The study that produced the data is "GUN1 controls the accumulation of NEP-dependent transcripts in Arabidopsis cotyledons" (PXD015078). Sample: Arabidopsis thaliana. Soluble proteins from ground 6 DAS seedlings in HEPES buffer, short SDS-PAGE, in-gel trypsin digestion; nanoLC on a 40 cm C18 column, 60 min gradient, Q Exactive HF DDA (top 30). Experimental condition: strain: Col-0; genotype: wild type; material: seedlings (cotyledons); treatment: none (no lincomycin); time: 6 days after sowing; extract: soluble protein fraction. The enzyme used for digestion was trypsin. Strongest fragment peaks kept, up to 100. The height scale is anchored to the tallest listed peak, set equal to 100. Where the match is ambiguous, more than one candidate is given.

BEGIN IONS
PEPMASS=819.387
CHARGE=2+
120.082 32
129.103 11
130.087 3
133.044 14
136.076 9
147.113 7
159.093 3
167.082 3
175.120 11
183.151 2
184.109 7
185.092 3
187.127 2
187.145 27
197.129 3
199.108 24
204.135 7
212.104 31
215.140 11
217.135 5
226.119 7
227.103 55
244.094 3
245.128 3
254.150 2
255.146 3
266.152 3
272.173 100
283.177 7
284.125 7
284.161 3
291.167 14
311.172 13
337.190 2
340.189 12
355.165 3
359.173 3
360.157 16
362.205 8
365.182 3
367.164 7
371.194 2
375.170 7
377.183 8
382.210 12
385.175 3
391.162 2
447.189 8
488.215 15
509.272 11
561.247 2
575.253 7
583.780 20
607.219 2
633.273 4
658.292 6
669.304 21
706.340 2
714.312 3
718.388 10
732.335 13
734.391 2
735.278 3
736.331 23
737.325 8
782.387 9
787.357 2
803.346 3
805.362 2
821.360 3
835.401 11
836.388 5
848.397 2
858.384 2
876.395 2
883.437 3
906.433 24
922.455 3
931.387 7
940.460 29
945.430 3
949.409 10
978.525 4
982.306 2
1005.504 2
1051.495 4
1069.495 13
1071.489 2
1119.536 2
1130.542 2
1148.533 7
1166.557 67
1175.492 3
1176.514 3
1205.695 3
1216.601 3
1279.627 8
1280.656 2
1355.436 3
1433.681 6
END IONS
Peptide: [Gln->pyro-Glu]-QYFPNVAVGYEDPR
Certainty: very high
Modifications: cyclisation to pyroglutamate on the N-terminus; Molecular formula: C76H104N18O23; Intensity explained: 28%; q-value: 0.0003; Order taken from the database: Q1-F3, G9-D12
What each peak is:
175.120: y1
272.173: y2
736.331: y6
835.401: y7
906.433: y8
1005.504: y9
1119.536: y10
1216.601: y11
633.273: b5
732.335: b6
255.146: y2-NH3
311.172: internal PNV
359.173: internal FPN
382.210: internal PNVA
120.082: immonium F
136.076: immonium Y